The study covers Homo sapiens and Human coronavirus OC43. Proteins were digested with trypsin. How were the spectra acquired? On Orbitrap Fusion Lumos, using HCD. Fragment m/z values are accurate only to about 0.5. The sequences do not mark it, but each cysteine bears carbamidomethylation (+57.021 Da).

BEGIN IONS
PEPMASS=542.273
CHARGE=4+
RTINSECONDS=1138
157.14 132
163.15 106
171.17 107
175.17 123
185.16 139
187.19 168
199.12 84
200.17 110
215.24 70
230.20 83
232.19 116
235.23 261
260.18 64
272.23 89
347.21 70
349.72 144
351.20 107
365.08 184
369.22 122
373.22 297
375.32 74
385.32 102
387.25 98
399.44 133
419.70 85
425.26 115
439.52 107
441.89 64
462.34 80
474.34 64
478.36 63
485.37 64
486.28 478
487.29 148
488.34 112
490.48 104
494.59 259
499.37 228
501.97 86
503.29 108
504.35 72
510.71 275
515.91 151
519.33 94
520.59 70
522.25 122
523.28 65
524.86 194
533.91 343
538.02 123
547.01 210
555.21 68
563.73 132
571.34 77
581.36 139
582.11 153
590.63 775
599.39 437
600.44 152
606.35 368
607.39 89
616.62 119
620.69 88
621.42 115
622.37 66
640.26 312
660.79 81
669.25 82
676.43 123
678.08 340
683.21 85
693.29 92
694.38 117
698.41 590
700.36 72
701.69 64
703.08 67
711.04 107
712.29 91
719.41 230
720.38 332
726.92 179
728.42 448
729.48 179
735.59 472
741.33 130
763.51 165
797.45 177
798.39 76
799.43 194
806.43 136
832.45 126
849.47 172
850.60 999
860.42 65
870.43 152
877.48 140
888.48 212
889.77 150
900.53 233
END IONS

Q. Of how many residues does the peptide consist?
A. It contains 19 residues.

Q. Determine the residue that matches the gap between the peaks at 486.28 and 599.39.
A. The residue matching the gap of 113.11 is leucine or isoleucine (L/I), residue mass 113.08.

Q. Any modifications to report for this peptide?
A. No reportable modification.

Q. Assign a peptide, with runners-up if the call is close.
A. {"RVTELECVSSQANAVHTHK": 0.99}

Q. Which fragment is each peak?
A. 385.32 -> y3, 486.28 -> b4, 487.29 -> b4 M+1, 503.29 -> y9^2, 522.25 -> y4, 547.01 -> y10^2, 571.34 -> a5, 590.63 -> y11^2, 599.39 -> b5, 600.44 -> b5 M+1, 621.42 -> y5, 640.26 -> y12^2, 728.42 -> b6, 729.48 -> b6 M+1, 806.43 -> y7, 870.43 -> b7-H2O, 877.48 -> y8, 888.48 -> b7

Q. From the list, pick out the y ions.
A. y3, y4, y5, y7, y8, y9, y10, y11 and y12.